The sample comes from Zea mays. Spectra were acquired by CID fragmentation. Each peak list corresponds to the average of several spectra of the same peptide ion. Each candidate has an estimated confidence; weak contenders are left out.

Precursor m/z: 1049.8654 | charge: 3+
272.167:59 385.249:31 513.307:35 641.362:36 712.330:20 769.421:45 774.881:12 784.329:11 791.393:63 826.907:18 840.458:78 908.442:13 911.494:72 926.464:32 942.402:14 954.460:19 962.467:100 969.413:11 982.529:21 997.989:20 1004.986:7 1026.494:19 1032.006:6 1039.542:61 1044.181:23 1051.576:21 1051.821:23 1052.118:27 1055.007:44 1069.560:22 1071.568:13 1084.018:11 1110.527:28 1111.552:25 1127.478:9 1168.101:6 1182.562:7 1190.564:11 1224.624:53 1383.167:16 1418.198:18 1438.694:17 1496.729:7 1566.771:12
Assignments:
- 962.467: y19(2+)
- 840.458: y7
- 911.494: y8
- 791.393: y15(2+)
- 1039.542: b9
- 272.167: y2
- 1224.624: b12
- 769.421: y6
- 1055.007: y22(2+)
- 641.362: y5
- 513.307: y4
- 926.464: b8
- 385.249: y3
- 1111.552: y23(2+)
- 1044.181: precursor-NH3(3+)
- 1069.560: y10
- 982.529: y9
- 997.989: y20(2+)
- 712.330: b6
- 1026.494: y21(2+)
- 826.907: y16(2+)
- 908.442: b8-H2O
- 1566.771: b16
Interpretation: SVQPWNTLLGGAPSSAPSQEASAAAQQQLPR - 99%
Mods: none | Formula: C135H215N41O46 | Calculated monoisotopic mass: 3146.5745 Da | Backbone bonds with an ion: 17 of 30